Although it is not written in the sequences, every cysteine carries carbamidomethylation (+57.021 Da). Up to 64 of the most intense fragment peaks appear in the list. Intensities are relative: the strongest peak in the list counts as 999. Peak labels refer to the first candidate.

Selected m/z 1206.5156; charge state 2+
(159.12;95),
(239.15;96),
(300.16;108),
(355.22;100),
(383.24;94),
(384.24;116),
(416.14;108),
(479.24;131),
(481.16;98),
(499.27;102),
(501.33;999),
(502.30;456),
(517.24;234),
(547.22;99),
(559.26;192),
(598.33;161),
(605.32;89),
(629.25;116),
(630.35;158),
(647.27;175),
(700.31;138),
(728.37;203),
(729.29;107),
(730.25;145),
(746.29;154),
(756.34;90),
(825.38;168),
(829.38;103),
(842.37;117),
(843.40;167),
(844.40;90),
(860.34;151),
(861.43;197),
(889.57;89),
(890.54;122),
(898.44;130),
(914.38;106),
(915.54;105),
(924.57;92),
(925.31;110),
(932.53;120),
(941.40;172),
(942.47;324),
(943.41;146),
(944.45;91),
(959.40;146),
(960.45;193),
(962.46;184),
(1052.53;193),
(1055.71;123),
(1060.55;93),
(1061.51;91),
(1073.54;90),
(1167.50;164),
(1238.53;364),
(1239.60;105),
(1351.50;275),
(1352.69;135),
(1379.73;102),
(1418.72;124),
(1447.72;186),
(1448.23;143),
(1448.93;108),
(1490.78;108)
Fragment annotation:
y9	1052.53
y10	1167.50
y11	1238.53
y12	1351.50
y19²⁺	1055.71
b6	517.24
b10	962.46
b5-H2O	384.24
b6-H2O	499.27
b7-H2O	598.33
y11+i	1239.60
y12+i	1352.69
Shortlist: {"SGGTVDVCDAVIADGETEDDQMK": "good"}
Calculated mass: 2411.0104 Da
Precursor mass error: +2.6 ppm
Cleavages seen: 7 of 22
Measured neutral mass: 2411.017 Da

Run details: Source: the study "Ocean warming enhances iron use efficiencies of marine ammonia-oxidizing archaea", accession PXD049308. This sample is of Nitrosopumilus maritimus SCM1 origin. Protease for the digest: trypsin. Acquired on Orbitrap Fusion. MS2 resolution: low (0.5 m/z tolerance).